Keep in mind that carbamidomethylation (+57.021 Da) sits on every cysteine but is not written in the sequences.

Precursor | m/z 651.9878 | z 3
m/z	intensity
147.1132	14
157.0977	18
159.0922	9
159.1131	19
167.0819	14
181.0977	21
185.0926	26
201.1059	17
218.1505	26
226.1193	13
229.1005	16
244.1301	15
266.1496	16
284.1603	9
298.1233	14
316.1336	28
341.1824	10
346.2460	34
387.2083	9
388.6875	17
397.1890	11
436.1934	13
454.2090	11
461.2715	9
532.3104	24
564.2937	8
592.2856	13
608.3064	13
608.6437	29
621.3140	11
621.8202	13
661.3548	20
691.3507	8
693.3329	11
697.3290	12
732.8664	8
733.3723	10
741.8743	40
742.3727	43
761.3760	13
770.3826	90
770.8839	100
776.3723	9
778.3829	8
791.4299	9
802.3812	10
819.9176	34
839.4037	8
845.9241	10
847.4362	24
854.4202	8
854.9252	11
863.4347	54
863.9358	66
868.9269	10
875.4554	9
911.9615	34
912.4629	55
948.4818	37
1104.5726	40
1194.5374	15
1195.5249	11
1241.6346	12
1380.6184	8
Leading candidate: MPSVGPGSHGVTWEADKAK
Probability correct: 99%
Lower-ranked matches: nothing close
Chemical formula: C85H132N24O27S; Precursor error: +0.1 ppm; Bonds covered: 16 of 18; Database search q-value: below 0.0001; Observed mass: 1952.942 Da; Residues whose order the peaks leave open: P6-S8
Fragment matches: 147.1132 y1, 218.1505 y2, 346.2460 y3, 461.2715 y4, 532.3104 y5, 661.3548 y6, 847.4362 y7, 948.4818 y8, 1104.5726 y10, 1241.6346 y11, 621.3140 y11(2+), 741.8743 y14(2+), 770.3826 y15(2+), 819.9176 y16(2+), 863.4347 y17(2+), 911.9615 y18(2+), 608.3064 y18(3+), 229.1005 b2, 316.1336 b3, 454.2090 b10(2+), 732.8664 y14-H2O(2+), 761.3760 y15-H2O(2+), 854.9252 y17-NH3(2+), 298.1233 b3-H2O, 397.1890 b4-H2O, 201.1059 a2, 157.0977 VG internal, 167.0819 PS-H2O internal, 185.0926 PS internal, 244.1301 DK internal, 266.1496 PSV-H2O internal, 284.1603 PSV internal, 341.1824 PSVG internal, 436.1934 PGSHG internal, 159.0922 W immonium, 621.8202 y11(2+) M+1, 733.3723 y14-H2O(2+) M+1, 742.3727 y14(2+) M+1, 770.8839 y15(2+) M+1, 863.9358 y17(2+) M+1, 912.4629 y18(2+) M+1

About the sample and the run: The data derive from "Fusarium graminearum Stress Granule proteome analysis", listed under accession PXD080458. The sample material stems from Fusarium graminearum. The sample: extract: stress granule-enriched fraction. Proteins were cut into peptides with trypsin. Measurements were performed with Q Exactive as the instrument.